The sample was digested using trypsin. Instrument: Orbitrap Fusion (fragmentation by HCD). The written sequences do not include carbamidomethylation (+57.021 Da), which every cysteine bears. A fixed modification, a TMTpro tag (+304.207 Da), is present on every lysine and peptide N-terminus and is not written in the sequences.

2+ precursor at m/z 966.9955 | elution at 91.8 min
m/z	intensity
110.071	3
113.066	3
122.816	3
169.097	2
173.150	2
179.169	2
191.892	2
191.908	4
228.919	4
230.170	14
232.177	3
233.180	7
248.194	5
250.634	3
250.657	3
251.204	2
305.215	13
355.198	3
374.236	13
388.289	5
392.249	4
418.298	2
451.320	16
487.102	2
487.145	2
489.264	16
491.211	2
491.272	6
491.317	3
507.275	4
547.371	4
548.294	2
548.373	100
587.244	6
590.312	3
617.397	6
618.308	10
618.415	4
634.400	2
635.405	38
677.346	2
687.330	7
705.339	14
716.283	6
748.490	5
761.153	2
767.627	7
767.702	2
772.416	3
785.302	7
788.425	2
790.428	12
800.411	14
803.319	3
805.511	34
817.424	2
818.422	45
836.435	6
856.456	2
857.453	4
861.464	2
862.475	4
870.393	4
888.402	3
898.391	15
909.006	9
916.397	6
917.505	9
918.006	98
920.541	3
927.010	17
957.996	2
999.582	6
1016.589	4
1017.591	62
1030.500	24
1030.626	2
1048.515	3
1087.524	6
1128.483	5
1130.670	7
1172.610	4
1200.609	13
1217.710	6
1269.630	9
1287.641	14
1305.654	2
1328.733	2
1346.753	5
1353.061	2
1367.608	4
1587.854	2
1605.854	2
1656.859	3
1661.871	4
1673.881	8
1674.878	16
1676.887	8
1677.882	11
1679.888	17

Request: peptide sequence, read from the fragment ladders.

A precursor at m/z 966.9955 with charge 2+ means a neutral mass of 1931.976 Da.

Start at 19.018 (water plus a proton) and follow the y series from the C-terminus:
y1 451.320: +432.302 = K(+304.21)
y2 548.373: +97.053 = P
y3 635.405: +87.032 = S
y4 748.490: +113.085 = L/I
y5 805.511: +57.021 = G
y6 920.541: +115.030 = D
y7 1017.591: +97.050 = P
y8 1130.670: +113.079 = L/I
y9 1217.710: +87.040 = S
y10 1346.753: +129.043 = E
From: last y ion; to: whole peptide (MH+); difference: 586.23 = an unread stretch

b-ion series, N-terminus onward, starting at 1.007 (a proton):
b? 587.244: +586.237 = an unread stretch
b? 716.283: +129.039 = E
b? 803.319: +87.036 = S
b? 916.397: +113.078 = L/I
b? 1128.483: +212.086 = possibly D + P (order not shown)

Result: (586.237 Da)ESLPDGLSPK, incomplete where a mass is shown. Any L could be I.

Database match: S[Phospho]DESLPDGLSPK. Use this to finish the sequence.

Gap 586.237 -> [TMTpro]-S[Phospho]D (586.232)
The whole peptide comes to 1931.974 Da, against 1931.976 measured.

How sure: very high, 99%
Peaks accounted for:
| m/z | ion |
|---|---|
| 305.215 | cleaved tag |
| 355.198 | internal GLSP |
| 451.320 | y1 |
| 489.264 | b2-98 |
| 548.373 | y2 |
| 587.244 | b2 |
| 617.397 | y3-18 |
| 618.308 | b3-98 |
| 635.405 | y3 |
| 705.339 | b4-98 |
| 716.283 | b3 |
| 748.490 | y4 |
| 785.302 | b4-18 |
| 803.319 | b4 |
| 805.511 | y5 |
| 818.422 | b5-98 |
| 888.402 | a5 |
| 898.391 | b5-18 |
| 916.397 | b5 |
| 918.006 | precursor-98(2+) |
| 920.541 | y6 |
| 957.996 | precursor-18(2+) |
| 999.582 | y7-18 |
| 1017.591 | y7 |
| 1030.500 | b7-98 |
| 1087.524 | b8-98 |
| 1128.483 | b7 |
| 1130.670 | y8 |
| 1200.609 | b9-98 |
| 1217.710 | y9 |
| 1287.641 | b10-98 |
| 1328.733 | y10-18 |
| 1346.753 | y10 |
| 1367.608 | b10-18 |